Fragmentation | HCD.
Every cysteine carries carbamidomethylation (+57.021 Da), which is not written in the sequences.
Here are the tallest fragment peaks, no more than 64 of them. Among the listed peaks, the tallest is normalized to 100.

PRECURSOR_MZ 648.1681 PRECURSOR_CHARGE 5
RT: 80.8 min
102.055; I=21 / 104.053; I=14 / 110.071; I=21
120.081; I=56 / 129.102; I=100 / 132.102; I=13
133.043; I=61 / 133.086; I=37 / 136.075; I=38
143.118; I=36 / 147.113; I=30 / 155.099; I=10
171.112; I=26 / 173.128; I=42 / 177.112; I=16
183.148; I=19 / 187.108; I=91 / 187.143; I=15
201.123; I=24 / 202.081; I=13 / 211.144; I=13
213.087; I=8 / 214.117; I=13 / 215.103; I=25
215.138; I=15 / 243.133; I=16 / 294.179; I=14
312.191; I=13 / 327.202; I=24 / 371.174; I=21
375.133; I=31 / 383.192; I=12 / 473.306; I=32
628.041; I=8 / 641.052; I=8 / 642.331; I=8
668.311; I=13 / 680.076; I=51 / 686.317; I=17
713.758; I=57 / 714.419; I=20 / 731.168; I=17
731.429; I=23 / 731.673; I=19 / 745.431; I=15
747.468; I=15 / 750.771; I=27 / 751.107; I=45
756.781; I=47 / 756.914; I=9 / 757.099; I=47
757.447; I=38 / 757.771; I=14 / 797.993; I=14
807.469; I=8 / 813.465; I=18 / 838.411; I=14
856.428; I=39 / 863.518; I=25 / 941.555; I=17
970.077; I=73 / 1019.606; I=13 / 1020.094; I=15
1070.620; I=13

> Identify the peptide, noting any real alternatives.
DVCPLTLGIETVGGVMTKLIPRNTVVPTKK
Est. probability: 99%

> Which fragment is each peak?
129.102 y1-H2O
187.108 a2
970.077 y18 2+
133.043 imm C(cam)
713.758 y20 3+
680.076 y19 3+
756.781 y21 3+
856.428 b8
473.306 y4
375.133 b3
147.113 y1
863.518 y15 2+
215.103 b2
327.202 internal PTK
102.055 imm E
371.174 internal CPL
813.465 y23 3+
941.555 y17 2+
686.317 b6
747.468 y13 2+
838.411 b8-H2O
294.179 internal PLT-H2O
797.993 y14 2+
104.053 imm M
1019.606 y19 2+
312.191 internal PLT
668.311 b6-H2O
214.117 internal VGG
628.041 y17 3+

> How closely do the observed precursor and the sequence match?
Theoretical m/z = 648.1680, thus error = +0.2 ppm.

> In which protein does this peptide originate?
Endoplasmic reticulum chaperone BiP (HSPA5, P11021), residues 418 to 447.

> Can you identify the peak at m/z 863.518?
For m/z 863.518, the assignment is y15 2+: the last 15 residues (MTKLIPRNTVVPTKK), charge 2+.

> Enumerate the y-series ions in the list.
y1, y4, y13, y14, y15, y17, y18, y19, y20, y21 and y23.